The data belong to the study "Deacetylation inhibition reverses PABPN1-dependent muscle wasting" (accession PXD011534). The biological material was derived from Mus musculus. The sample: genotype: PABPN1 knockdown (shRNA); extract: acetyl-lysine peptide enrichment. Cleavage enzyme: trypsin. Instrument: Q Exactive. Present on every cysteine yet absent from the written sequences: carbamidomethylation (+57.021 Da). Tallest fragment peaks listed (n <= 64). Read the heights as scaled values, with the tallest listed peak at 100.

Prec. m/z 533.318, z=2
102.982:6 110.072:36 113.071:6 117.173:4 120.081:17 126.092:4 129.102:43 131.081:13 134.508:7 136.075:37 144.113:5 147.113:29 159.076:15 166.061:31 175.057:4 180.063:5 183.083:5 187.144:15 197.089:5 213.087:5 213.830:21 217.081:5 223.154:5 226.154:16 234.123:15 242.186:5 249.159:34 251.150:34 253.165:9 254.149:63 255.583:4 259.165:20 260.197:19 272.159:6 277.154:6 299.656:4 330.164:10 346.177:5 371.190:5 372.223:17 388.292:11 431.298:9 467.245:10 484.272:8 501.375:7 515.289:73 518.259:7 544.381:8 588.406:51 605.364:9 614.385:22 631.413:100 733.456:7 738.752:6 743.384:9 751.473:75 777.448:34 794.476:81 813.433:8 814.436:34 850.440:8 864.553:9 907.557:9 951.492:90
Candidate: GTLYSLK[Carbamyl]IK - highly likely
Elemental formula: C49H84N12O14; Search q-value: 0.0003; Organism: Mus musculus
Peak labels: 631.413 [y5], 794.476 [y6], 254.149 [b3-H2O], 129.102 [y1-H2O], 136.075 [imm Y], 777.448 [y6-NH3], 147.113 [y1], 614.385 [y5-NH3], 260.197 [y2], 372.223 [internal SLK[Carbamyl]], 159.076 [b2], 131.081 [a2], 431.298 [y3], 907.557 [y7], 544.381 [y4], 272.159 [b3], 242.186 [y2-H2O]